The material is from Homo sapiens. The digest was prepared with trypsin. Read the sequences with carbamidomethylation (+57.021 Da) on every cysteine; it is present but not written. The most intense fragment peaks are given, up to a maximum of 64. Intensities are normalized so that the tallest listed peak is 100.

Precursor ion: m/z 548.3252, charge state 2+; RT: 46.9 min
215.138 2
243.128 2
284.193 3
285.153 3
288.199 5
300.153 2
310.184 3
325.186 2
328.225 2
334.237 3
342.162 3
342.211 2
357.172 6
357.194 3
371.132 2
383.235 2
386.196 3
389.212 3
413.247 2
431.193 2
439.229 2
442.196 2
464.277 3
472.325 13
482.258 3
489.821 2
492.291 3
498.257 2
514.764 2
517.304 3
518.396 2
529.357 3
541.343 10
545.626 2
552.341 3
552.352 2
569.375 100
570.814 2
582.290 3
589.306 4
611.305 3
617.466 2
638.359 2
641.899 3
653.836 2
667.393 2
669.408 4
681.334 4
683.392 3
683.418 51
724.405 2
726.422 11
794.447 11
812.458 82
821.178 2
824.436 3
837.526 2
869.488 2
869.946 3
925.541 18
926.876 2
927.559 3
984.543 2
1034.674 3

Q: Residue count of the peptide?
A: 10 residues.

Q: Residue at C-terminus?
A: Residue: arginine (R).

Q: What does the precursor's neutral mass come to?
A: Neutral mass = 2 × (m/z − 1.00728) = 1094.636 Da.

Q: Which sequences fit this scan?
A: GLIENPALLR (prob. 0.99)

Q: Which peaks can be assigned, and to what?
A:
b3: 284.193
y2: 288.199
y6^2+: 342.211
internal IEN: 357.172
y4: 472.325
y5-NH3: 552.352
y5: 569.375
y6: 683.418
y7-H2O: 794.447
y7: 812.458
y8: 925.541

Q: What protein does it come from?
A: NADH dehydrogenase [ubiquinone] 1 beta subcomplex subunit 4 (NDUFB4, O95168), residues 58 to 67.

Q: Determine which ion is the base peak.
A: m/z 569.375: y5, the last 5 residues (PALLR), charge 1+.

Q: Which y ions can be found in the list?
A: y2, y4, y5, y6, y7 and y8.